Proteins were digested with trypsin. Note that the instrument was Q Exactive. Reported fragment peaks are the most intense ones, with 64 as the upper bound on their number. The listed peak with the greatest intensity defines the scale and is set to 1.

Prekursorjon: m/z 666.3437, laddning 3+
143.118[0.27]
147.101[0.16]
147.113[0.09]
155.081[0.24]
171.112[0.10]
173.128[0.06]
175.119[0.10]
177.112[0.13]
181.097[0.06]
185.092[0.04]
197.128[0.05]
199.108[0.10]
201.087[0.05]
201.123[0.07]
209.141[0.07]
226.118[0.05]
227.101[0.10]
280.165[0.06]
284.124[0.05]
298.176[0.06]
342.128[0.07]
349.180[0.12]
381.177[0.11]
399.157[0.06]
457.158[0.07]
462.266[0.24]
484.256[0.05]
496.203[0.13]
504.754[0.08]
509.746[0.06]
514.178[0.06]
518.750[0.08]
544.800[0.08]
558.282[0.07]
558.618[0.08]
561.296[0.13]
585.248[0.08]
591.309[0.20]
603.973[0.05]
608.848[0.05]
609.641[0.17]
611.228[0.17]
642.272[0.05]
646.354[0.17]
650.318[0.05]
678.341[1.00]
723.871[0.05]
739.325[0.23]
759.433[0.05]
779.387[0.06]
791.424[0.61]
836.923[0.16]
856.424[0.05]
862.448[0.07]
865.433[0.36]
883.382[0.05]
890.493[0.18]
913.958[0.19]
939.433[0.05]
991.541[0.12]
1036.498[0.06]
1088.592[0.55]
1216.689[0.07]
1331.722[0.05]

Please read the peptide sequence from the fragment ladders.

The precursor appears at m/z 666.3437 with charge 3+; its neutral mass is 1996.009 Da.

Series: y; read from: C-terminus; start: water plus a proton (19.018):
y1 175.119: +156.101 = R
y3 349.180: +174.061 = maybe S + S
y4 462.266: +113.086 = L/I
y5 591.309: +129.043 = E
y6 678.341: +87.032 = S
y7 791.424: +113.083 = L/I
y8 890.493: +99.069 = V
y9 991.541: +101.048 = T
y10 1088.592: +97.051 = P
y11 1216.689: +128.097 = K
y12 1331.722: +115.033 = D
Last y ion to whole peptide (MH+): 665.29 = a gap, not read here

That gives [665.29]DKPTVLSEL[174.061]R; these steps do not settle the rest. L stands for leucine or isoleucine, which have the same mass.

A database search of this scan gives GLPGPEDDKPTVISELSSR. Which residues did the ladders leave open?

665.29 Da is GLPGPED, whose residues add up to 665.302.
174.061 Da is SS, whose residues add up to 174.064.
Calculated mass 1996.011 Da; observed 1996.009 Da.

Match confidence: 0.99
Fragment assignments:
143.118	a2+
155.081	PG internal
171.112	b2+
173.128	TV-CO internal
175.119	y1+
181.097	PT-H2O internal
199.108	PT internal
201.123	TV internal
227.101	PE internal
280.165	PTV-H2O internal
284.124	GPE internal
298.176	PTV internal
342.128	PED internal
349.180	y3+
381.177	PGPE internal
457.158	PEDD internal
462.266	y4+
496.203	PGPED internal
544.800	y10++
585.248	PEDDK internal
591.309	y5+
608.848	y11++
609.641	y17+++
611.228	PGPEDD internal
678.341	y6+
723.871	y13++
779.387	y14-H2O++
791.424	y7+
836.923	y15++
856.424	y16-H2O++
865.433	y16++
890.493	y8+
913.958	y17++
991.541	y9+
1088.592	y10+
1216.689	y11+
1331.722	y12+